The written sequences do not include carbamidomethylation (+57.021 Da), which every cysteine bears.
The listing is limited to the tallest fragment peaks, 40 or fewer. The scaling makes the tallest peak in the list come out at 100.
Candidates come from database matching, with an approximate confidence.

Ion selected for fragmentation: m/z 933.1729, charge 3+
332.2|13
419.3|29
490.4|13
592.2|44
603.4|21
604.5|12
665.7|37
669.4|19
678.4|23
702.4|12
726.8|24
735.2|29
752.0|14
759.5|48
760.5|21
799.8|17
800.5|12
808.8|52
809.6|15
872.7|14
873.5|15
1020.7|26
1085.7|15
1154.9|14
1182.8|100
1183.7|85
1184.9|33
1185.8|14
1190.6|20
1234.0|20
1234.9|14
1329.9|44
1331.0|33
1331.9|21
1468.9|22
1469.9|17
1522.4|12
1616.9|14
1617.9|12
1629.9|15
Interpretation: GTTYHIAQANNALIFPGVGLGVIASNAK
How sure: fairly confident, 90%
Modifications: none; Error: +1.6 ppm; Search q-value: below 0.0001; Observed mass: 2796.497 Da; Order not shown by the fragments: G1-L13, G17-G19, N26-K28
Peaks accounted for:
- 332.2: y3
- 419.3: y4
- 490.4: y5
- 592.2: y13^2
- 603.4: y6
- 665.7: y14^2
- 678.4: b13^2
- 702.4: y7
- 735.2: b14^2
- 759.5: y8
- 760.5: y8 isotope
- 799.8: b15-H2O^2
- 808.8: b15^2
- 872.7: y9
- 1085.7: y12
- 1154.9: b23^2
- 1182.8: y13
- 1183.7: y13 isotope
- 1190.6: b24^2
- 1234.0: b25^2
- 1329.9: y14
- 1331.0: y14 isotope
- 1468.9: b14
- 1469.9: b14 isotope

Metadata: The sample is from Cutibacterium granulosum DSM 20700. Peptides were generated by digestion with trypsin. Fragmentation was carried out by CID, with Orbitrap Fusion Lumos as the instrument. Fragment m/z values are accurate only to about 0.5.